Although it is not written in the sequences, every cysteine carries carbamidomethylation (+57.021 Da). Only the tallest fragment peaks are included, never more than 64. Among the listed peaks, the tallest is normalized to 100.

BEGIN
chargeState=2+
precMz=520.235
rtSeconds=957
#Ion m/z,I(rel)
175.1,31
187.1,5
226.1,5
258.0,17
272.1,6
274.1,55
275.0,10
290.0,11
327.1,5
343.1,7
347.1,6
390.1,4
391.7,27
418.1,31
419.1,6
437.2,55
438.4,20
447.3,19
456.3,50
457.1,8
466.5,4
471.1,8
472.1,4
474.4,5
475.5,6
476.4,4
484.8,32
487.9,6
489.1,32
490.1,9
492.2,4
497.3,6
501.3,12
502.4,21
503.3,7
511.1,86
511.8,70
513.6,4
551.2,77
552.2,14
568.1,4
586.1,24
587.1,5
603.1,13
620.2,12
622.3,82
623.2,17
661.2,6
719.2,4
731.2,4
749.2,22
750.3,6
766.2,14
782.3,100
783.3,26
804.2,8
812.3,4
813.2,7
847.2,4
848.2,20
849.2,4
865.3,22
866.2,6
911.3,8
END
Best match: AGECANYVR
ID confidence: near certain
Modifications: only the fixed ones; Molecular formula: C42H66N14O15S; Calculated monoisotopic mass: 1038.4553 Da; Matched intensity: 77%; Cleavage: one end was not made by the enzyme; Order not shown by the fragments: none
Identified fragments: y1 175.1, b3 258.0, y2 274.1, a4 390.1, y6^2 391.7, b4 418.1, b4 iso1 419.1, y3 437.2, y7-H2O^2 447.3, y7^2 456.3, b5-H2O 471.1, y8^2 484.8, b5 489.1, b5 iso1 490.1, precursor-H2O^2 511.1, y4 551.2, y4 iso1 552.2, b6-NH3 586.1, b6-NH3 iso1 587.1, b6 603.1, y5 622.3, y5 iso1 623.2, b7-NH3 749.2, b7-NH3 iso1 750.3, b7 766.2, y6 782.3, y6 iso1 783.3, b8-H2O 847.2, b8-NH3 848.2, b8-NH3 iso1 849.2, b8 865.3, b8 iso1 866.2, y7 911.3

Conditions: Recorded for this sample: run type: standard; material: synthetic tryptic peptide pool. The measurements used Orbitrap Fusion ETD as the mass spectrometer and CID for fragmentation. Expect fragment mass errors of up to 0.5 m/z. These are synthetic peptides, not a digest.